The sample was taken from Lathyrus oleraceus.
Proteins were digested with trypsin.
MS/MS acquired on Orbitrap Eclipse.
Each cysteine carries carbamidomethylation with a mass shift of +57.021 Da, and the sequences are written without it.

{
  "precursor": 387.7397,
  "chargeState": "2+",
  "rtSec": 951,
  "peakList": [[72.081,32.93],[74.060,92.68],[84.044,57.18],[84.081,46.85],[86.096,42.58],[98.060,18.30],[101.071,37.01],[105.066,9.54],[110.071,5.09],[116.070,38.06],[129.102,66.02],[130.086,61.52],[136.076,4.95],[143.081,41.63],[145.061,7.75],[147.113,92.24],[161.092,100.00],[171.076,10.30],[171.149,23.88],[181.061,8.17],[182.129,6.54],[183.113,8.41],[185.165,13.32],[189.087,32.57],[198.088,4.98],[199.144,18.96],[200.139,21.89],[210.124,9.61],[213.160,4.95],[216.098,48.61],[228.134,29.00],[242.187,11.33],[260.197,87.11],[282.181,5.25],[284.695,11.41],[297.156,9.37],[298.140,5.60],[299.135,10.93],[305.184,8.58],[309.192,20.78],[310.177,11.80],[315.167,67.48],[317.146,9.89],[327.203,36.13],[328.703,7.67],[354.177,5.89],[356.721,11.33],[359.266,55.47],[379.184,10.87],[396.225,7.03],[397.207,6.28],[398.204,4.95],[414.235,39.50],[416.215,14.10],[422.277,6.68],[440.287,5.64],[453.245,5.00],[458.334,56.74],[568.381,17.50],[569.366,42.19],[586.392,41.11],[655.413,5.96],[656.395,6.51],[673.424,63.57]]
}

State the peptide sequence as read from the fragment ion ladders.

The precursor ion (m/z 387.7397, charge 2+) has a neutral mass of 773.465 Da.

Stepping through the y ions from the C-terminus, beginning from water plus a proton (19.018):
y1 147.113: +128.095 = K
y2 260.197: +113.084 = L/I
y3 359.266: +99.069 = V
y4 458.334: +99.068 = V
y5 586.392: +128.058 = Q
y6 673.424: +87.032 = S
Last y ion to whole peptide (MH+): 101.05 = T

b ladder (N-terminus first), start = proton (1.007):
b2 189.087: +188.080 = a mass that would fit G + M, or S + T
b3 317.146: +128.059 = Q
b4 416.215: +99.069 = V
Last b -> MH+ - H2O (whole peptide): 340.25 = a gap of unknown composition

Calculated mass 773.465 Da; matched peptide TSQVVIK. Note that the steps do not separate L from I.

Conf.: secure, 99%
Interpreted peaks: y1 = 147.113, y2 = 260.197, y3 = 359.266, y4 = 458.334, y5 = 586.392, y6 = 673.424, b2 = 189.087, b3 = 317.146, b4 = 416.215, y1-18 = 129.102, y1-17 = 130.086, y2-18 = 242.187, y5-17 = 569.366, y6-18 = 655.413, y6-17 = 656.395, y6-17(2+) = 328.703, b2-18 = 171.076, b3-18 = 299.135, b4-18 = 398.204, a1 = 74.060, a2 = 161.092, int VV-28 = 171.149, int VI-28 = 185.165, int SQ-18 = 198.088, int VV = 199.144, int QV-28 = 200.139, int VI = 213.160, int SQ = 216.098, int QV = 228.134, int SQV-18 = 297.156, int SQV = 315.167, int QVV = 327.203, int SQVV = 414.235, int QVVI = 440.287, Imm-V = 72.081, Imm-Q-17 = 84.044, Imm-K-17 = 84.081, Imm-L/I = 86.096, Imm-Q = 101.071